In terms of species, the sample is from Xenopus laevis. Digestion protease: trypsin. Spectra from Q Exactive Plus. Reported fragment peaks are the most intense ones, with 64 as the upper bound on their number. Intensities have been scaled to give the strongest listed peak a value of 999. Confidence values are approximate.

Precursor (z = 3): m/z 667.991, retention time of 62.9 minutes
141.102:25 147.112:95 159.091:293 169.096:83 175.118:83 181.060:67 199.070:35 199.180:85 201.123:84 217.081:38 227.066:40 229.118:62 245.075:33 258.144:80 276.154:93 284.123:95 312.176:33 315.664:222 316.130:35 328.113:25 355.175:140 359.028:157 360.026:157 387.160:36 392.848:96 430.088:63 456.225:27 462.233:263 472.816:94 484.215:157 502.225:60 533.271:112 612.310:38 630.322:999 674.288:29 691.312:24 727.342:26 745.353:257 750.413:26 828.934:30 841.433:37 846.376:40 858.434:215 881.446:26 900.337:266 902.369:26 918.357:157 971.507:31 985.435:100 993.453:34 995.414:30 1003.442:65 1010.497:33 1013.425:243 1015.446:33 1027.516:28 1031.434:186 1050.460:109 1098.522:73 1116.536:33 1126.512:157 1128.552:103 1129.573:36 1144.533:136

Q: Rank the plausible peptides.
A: EDTWDRDLLLDPAWEK
Confidence: 0.99
Alternative assignments: none found

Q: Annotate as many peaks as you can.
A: [(147.112, "y(1)"), (276.154, "y(2)"), (462.233, "y(3)"), (533.271, "y(4)"), (630.322, "y(5)"), (315.664, "y(5) 2+"), (745.353, "y(6)"), (858.434, "y(7)"), (971.507, "y(8)"), (245.075, "b(2)"), (918.357, "b(7)"), (1031.434, "b(8)"), (1144.533, "b(9)"), (258.144, "y(2)-H2O"), (612.310, "y(5)-H2O"), (727.342, "y(6)-H2O"), (227.066, "b(2)-H2O"), (328.113, "b(3)-H2O"), (900.337, "b(7)-H2O"), (1013.425, "b(8)-H2O"), (1126.512, "b(9)-H2O"), (217.081, "a(2)"), (1003.442, "a(8)"), (141.102, "int(PA-CO)"), (169.096, "int(PA)"), (201.123, "int(DL-CO)"), (229.118, "int(DL)"), (284.123, "int(DPA)"), (316.130, "int(WE)"), (355.175, "int(PAW)"), (387.160, "int(DRD)"), (484.215, "int(PAWE)"), (159.091, "imm(W)")]

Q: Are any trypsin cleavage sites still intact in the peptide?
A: Count: 1. Location: after R6.

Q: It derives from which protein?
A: Actinin alpha 4 S homeolog isoform X2 (actn4.S, A0A8J1LN98), residues 28 to 43 (not unique: other genes encoding it, 1).

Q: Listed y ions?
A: y1, y2, y3, y4, y5, y6, y7 and y8.